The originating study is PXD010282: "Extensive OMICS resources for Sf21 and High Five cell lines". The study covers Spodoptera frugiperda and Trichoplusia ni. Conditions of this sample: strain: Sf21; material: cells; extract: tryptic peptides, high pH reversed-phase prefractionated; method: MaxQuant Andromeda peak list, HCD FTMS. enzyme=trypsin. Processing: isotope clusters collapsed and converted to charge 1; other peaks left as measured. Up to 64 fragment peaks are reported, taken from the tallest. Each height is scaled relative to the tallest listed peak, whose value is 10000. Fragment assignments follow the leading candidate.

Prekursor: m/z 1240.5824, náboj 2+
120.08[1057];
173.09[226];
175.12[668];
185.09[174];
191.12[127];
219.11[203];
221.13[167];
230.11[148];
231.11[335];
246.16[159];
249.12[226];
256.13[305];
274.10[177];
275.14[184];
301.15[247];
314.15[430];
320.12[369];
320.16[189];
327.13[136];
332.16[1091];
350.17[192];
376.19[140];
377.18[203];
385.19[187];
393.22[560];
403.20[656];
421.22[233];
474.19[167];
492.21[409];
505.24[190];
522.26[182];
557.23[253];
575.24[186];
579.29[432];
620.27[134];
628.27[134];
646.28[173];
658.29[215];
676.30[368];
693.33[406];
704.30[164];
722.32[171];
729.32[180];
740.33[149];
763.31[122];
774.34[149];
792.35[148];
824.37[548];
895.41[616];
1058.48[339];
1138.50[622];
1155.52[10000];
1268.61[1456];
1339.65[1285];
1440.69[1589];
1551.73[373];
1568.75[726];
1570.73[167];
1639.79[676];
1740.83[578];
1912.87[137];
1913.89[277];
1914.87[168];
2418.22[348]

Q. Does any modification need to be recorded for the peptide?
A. No reportable modification.

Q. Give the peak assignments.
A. y1 at 175.12, y2 at 246.16, y3 at 393.22, y4 at 522.26, y5 at 579.29, y6 at 693.33, y7 at 824.37, y8 at 895.41, y9 at 1058.48, y10 at 1155.52, y11 at 1268.61, y12 at 1339.65, y13 at 1440.69, y14 at 1568.75, y15 at 1639.79, y16 at 1740.83, y18 at 1912.87, b2 at 249.12, b3 at 350.17, y4-NH3 at 505.24, y6-NH3 at 676.30, y10-NH3 at 1138.50, y14-NH3 at 1551.73, b2-H2O at 231.11, b3-H2O at 332.16, b4-H2O at 403.20, b7-H2O at 722.32, a2 at 221.13, int(TA) at 173.09, int(AF-CO) at 191.12, int(AF) at 219.11, int(QT) at 230.11, int(GDT) at 274.10, int(TAQ) at 301.15, int(FGD) at 320.12, int(TAF) at 320.16, int(TAFG) at 377.18, imm. F at 120.08, y18 iso1 at 1913.89

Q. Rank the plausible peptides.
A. FTTAFGDTAQTAIPYAMNGEFAR
Confidence: almost certain
Could also be: none close

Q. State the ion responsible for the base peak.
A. m/z 1155.52, ion y10, the last 10 residues (PYAMNGEFAR), charge 1+.